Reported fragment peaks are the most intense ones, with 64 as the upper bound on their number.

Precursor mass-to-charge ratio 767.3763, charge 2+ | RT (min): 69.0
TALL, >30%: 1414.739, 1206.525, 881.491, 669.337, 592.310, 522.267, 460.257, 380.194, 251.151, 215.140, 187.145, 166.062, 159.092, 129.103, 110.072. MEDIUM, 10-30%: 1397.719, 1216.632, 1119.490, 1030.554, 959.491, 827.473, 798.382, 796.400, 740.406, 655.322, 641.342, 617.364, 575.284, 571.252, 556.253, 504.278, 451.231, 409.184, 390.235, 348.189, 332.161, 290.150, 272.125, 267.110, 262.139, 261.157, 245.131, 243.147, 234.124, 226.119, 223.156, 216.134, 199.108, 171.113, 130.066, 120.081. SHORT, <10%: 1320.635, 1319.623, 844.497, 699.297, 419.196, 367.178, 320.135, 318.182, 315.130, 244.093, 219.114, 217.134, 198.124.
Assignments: y2 +KN 261.16, y3 +S 348.19, y5 +PF 592.31, y7 +GF 796.40, y9 +C(+57.02)Y 1119.49, y10 +S 1206.53, y11 +L 1319.62, b2 +TL 215.14, b5 +LSC(+57.02) 575.28, y2-H2O 243.15, a2 187.15, internal-PFS 332.16, internal-PFSK 460.26, F immonium 120.08, y11 isotope 1320.64
Sequence: TLLSC(+57.02)YGFPFSKN (prob. 99%)
Formula: C71H104N16O20S
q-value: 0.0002
Species: Candida albicans
Residues the ladder does not order: T1-L2, G7-F8, P9-F10, K12-N13

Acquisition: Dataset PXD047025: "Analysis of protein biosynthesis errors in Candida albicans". Taxon: Candida albicans. Glass-bead lysis, then 12% SDS-PAGE with 8 gel fractions per lane and in-gel tryptic digestion. C18 nanoLC with a 92 min gradient on a Q Exactive, DDA top-10 HCD. Reinjections used exclusion lists of the most abundant peptides. Experimental condition: strain: T0; genotype: wild type; material: cells; medium: YPD; time: exponential phase (OD 1.0-1.5). Enzyme: trypsin. Instrument = Q Exactive.